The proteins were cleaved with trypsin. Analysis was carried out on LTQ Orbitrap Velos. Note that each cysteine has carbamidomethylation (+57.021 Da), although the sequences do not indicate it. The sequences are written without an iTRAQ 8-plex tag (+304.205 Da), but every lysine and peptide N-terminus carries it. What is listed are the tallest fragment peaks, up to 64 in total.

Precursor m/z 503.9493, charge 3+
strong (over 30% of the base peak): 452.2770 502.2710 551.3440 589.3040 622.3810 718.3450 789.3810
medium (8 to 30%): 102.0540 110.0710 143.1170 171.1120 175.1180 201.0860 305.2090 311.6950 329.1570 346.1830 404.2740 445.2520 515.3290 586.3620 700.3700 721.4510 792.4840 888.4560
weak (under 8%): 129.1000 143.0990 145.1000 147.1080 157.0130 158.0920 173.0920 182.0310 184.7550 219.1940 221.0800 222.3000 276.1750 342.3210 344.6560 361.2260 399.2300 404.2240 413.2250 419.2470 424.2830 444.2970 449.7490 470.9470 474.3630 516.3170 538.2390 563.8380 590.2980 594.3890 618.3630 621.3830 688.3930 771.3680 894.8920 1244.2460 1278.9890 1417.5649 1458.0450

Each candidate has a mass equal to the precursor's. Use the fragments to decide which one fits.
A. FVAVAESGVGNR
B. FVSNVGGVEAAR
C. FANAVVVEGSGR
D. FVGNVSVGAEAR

A, which is FVAVAESGVGNR.

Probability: 99%
Peak assignments:
mz,ion
102.0540,Imm-E
143.1170,internal VA-28
158.0920,y1-17
171.1120,internal VA
173.0920,internal AE-28
175.1180,y1
201.0860,internal AE
305.2090,whole tag
329.1570,y3-17
346.1830,y3
424.2830,a1
445.2520,y4
452.2770,b1
502.2710,y5
551.3440,b2
589.3040,y6
594.3890,a3
622.3810,b3
718.3450,y7
721.4510,b4
771.3680,y8-18
789.3810,y8
792.4840,b5
888.4560,y9